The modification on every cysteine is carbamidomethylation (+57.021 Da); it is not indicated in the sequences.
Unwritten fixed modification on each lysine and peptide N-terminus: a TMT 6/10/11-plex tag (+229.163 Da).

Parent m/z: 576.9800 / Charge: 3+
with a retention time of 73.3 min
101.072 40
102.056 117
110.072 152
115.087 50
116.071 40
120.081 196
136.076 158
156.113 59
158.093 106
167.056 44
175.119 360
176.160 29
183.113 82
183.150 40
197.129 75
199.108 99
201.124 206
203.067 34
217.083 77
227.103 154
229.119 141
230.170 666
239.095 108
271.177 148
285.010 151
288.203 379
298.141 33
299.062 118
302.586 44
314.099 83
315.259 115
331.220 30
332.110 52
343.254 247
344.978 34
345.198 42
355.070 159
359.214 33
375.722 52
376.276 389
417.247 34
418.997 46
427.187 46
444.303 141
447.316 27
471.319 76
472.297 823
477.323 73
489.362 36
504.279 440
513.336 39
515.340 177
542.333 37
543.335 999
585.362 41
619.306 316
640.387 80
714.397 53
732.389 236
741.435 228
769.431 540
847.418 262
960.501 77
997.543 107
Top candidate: LEAPELDLDSELR
P(correct): 99%
Modified residues: only the fixed ones
Chemical formula: C72[13C]4H126N17[15N]O27
Matched intensity: 74%
Cleavages seen: 12 of 12
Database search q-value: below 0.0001
Protein match: Titin (Ttn, A2ASS6)
Position in protein: 25808-25820
Organism: Mus musculus
Precursor neutral mass: 1727.918 Da
Fragment assignments:
101.072 40 "n/a"
102.056 117 "immonium E"
110.072 152 "n/a"
115.087 50 "n/a"
116.071 40 "n/a"
120.081 196 "n/a"
136.076 158 "n/a"
156.113 59 "n/a"
158.093 106 "y1-NH3"
167.056 44 "n/a"
175.119 360 "y1"
176.160 29 "n/a"
183.113 82 "n/a"
183.150 40 "n/a"
197.129 75 "n/a"
199.108 99 "internal PE-CO"
201.124 206 "internal LD-CO"
203.067 34 "internal DS"
217.083 77 "internal SE"
227.103 154 "internal PE"
229.119 141 "internal LD"
230.170 666 "whole tag"
239.095 108 "n/a"
271.177 148 "y2-NH3"
285.010 151 "n/a"
288.203 379 "y2"
298.141 33 "internal EAP"
299.062 118 "n/a"
302.586 44 "n/a"
314.099 83 "internal DSE-H2O"
315.259 115 "a1"
331.220 30 "n/a"
332.110 52 "internal DSE"
343.254 247 "b1"
344.978 34 "n/a"
345.198 42 "n/a"
355.070 159 "n/a"
359.214 33 "n/a"
375.722 52 "n/a"
376.276 389 "n/a"
417.247 34 "y3"
418.997 46 "n/a"
427.187 46 "n/a"
444.303 141 "a2"
447.316 27 "n/a"
471.319 76 "n/a"
472.297 823 "b2"
477.323 73 "n/a"
489.362 36 "n/a"
504.279 440 "y4"
513.336 39 "n/a"
515.340 177 "a3"
542.333 37 "n/a"
543.335 999 "b3"
585.362 41 "n/a"
619.306 316 "y5"
640.387 80 "b4"
714.397 53 "n/a"
732.389 236 "y6"
741.435 228 "a5"
769.431 540 "b5"
847.418 262 "y7"
960.501 77 "y8"
997.543 107 "b7"

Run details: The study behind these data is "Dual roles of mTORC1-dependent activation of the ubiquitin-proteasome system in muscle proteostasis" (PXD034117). Origin (species): Mus musculus. Recorded for this sample: material: skeletal muscle. Protease: trypsin. The measurements were made on Q Exactive HF.